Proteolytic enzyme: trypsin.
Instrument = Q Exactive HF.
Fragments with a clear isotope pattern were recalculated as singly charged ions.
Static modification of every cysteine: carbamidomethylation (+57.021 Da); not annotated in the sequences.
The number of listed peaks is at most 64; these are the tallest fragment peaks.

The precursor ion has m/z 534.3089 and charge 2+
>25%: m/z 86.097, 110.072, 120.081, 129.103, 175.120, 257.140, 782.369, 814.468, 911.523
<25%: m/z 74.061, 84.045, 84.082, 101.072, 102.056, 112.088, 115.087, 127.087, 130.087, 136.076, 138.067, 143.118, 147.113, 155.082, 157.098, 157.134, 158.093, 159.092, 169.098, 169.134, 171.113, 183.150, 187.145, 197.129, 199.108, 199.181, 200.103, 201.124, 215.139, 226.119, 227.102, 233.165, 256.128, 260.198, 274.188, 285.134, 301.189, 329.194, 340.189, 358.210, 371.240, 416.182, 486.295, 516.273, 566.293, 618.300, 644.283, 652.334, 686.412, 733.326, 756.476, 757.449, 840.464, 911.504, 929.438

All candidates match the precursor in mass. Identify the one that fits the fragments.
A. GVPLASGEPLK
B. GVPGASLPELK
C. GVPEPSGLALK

B

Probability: 99%
Annotated peaks: 147.113 y1; 260.198 y2; 486.295 y4; 686.412 y6; 757.449 y7; 814.468 y8; 911.523 y9; 157.098 b2; 130.087 y1-17; 129.103 a2; 226.119 int(PGA); 340.189 int(LPE); 84.045 imm. E-18; 84.082 imm. K-17; 86.097 imm. L/I; 102.056 imm. E